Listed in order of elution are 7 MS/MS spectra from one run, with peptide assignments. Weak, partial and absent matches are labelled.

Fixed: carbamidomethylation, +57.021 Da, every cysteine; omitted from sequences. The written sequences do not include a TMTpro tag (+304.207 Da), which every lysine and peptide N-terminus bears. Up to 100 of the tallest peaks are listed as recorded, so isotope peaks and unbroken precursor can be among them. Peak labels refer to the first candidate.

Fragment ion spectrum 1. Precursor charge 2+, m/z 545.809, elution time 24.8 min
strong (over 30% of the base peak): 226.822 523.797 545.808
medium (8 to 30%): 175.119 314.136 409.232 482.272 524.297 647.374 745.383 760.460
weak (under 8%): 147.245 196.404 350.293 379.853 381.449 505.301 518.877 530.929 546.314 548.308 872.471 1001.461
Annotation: -
Suggested sequence: no peptide assigned

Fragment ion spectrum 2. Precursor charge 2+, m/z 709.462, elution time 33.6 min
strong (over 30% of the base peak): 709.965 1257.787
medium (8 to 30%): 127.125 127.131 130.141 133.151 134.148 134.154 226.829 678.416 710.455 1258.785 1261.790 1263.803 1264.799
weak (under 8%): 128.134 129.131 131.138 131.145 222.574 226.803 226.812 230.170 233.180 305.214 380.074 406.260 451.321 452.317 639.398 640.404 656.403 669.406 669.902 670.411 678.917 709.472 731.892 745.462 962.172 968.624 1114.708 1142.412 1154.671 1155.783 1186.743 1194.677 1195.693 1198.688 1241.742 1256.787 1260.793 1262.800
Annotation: -
Suggested sequence: no reliable match

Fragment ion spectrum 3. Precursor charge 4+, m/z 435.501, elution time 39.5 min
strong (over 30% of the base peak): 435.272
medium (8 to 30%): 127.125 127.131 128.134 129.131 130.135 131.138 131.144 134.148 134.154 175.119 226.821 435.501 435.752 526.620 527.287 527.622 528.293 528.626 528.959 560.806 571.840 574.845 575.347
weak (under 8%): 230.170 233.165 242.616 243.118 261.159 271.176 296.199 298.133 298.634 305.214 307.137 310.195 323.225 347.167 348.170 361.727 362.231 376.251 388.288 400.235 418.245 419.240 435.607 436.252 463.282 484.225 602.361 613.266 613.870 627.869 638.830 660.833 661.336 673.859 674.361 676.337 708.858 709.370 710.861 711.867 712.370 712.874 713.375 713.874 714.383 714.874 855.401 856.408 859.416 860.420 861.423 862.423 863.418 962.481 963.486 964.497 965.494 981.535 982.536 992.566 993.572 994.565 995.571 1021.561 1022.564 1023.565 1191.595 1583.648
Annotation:
m/z 127.13: tag reporter
m/z 127.13: tag reporter
m/z 128.13: tag reporter
m/z 129.13: tag reporter
m/z 130.14: tag reporter
m/z 131.14: tag reporter
m/z 131.14: tag reporter
m/z 134.15: tag reporter
m/z 134.15: tag reporter
m/z 175.12: y(1)
m/z 305.21: intact tag
m/z 310.20: b(3) 2+
m/z 361.73: y(3) 2+
m/z 362.23: y(3) 2+ isotope
m/z 376.25: b(1)
m/z 419.24: y(4) 2+
m/z 435.50: parent 4+
m/z 435.75: parent 4+ isotope
m/z 463.28: b(2)
m/z 560.81: y(6) 2+
m/z 602.36: b(3)-NH3
m/z 673.86: y(8)-NH3 2+
m/z 674.36: y(8)-NH3 2+ isotope
Suggested sequence: ASRPWDKDR (confidence 0.90)

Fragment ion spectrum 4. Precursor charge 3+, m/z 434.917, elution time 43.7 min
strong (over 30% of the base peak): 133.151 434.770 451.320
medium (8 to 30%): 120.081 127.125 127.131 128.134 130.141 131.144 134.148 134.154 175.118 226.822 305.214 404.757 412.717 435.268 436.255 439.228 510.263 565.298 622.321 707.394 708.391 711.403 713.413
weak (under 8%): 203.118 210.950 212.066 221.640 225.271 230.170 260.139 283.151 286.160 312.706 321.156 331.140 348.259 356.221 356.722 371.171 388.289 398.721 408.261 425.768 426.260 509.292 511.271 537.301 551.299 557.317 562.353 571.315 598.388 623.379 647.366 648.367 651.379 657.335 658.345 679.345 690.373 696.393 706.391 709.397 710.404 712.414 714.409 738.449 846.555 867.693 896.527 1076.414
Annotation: -
Suggested sequence: no reliable match

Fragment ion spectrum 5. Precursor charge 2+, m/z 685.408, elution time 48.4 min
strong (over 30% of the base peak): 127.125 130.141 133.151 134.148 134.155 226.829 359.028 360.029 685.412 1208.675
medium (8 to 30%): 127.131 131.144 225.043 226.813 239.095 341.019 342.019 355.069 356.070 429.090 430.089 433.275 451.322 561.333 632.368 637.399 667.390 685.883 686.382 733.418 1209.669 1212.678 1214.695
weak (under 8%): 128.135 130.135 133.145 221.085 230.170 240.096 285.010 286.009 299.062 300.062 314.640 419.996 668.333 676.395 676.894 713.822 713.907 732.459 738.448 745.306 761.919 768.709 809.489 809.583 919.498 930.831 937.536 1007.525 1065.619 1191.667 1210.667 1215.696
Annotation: -
Suggested sequence: unknown

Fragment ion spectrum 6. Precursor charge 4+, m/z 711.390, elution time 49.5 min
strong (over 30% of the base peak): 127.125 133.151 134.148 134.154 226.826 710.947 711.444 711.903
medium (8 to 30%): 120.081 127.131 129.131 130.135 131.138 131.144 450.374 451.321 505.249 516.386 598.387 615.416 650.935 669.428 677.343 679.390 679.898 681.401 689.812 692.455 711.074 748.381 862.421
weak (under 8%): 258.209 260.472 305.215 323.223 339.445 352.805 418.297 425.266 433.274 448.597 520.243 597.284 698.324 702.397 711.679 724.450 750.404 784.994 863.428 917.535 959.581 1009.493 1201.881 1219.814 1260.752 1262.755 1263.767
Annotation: -
Suggested sequence: none found

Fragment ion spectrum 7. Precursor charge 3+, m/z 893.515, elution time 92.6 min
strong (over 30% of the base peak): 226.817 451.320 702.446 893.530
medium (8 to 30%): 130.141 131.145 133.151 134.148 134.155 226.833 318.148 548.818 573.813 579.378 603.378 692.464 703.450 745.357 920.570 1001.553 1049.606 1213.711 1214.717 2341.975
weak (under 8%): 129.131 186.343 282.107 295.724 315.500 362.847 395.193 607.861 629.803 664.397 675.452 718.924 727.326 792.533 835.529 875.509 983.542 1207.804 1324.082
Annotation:
m/z 129.13: tag reporter
m/z 130.14: tag reporter
m/z 131.15: tag reporter
m/z 133.15: tag reporter
m/z 134.15: tag reporter
m/z 134.16: tag reporter
m/z 318.15: internal-IGM[Oxidation]
m/z 451.32: y(1)
m/z 579.38: y(2)
m/z 603.38: b(3)
m/z 692.46: y(3)
m/z 702.45: b(4)
m/z 703.45: b(4) isotope
m/z 920.57: y(5)
m/z 983.54: b(7)-H2O
m/z 1001.55: b(7)
m/z 1049.61: y(6)
m/z 1213.71: b(9)
m/z 1214.72: b(9) isotope
Suggested sequence: GQLVPDSIVIGM[Oxidation]VEEVLQK (confidence 0.99)

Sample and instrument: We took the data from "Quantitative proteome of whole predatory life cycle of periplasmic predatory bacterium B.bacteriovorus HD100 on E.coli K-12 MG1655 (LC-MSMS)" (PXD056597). Species of origin: Bdellovibrio bacteriovorus HD100. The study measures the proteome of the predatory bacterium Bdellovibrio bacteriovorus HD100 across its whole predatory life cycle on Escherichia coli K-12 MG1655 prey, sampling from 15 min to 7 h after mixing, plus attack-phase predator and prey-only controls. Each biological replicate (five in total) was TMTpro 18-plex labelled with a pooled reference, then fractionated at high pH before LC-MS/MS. Sample conditions: strain: HD100 and K-12 MG1655; material: cell pellet; genotype: wild type; medium: Ca/HEPES buffer. enzyme=trypsin. Source instrument: Orbitrap Fusion Lumos.